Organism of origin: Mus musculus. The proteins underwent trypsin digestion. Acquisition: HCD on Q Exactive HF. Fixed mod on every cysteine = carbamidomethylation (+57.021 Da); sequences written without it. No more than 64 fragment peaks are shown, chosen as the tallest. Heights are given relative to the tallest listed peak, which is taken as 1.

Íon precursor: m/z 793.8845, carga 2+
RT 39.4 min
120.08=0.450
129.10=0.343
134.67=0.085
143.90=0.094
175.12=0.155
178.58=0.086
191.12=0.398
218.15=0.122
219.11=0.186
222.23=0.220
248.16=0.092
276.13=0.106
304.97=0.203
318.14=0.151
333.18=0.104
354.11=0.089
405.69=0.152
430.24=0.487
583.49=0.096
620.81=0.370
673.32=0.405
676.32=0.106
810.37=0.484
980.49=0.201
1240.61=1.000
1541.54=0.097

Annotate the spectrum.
{"120.08": "immonium F", "175.12": "y1", "191.12": "a2", "219.11": "b2", "318.14": "int PYG", "405.69": "y8^2+", "430.24": "y4", "620.81": "y12^2+", "673.32": "y7", "676.32": "y13-NH3^2+", "810.37": "y8", "980.49": "y10", "1240.61": "y12"}

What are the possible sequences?
AFQPYGLHGGEPGTR
Certainty: 99%

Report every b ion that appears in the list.
b2.

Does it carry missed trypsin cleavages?
None.

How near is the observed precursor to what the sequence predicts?
Against the calculated m/z of 793.8891, the error is -5.9 ppm.

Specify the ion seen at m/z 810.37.
Ion y8 is the peak at m/z 810.37: the last 8 residues (HGGEPGTR), charge 1+.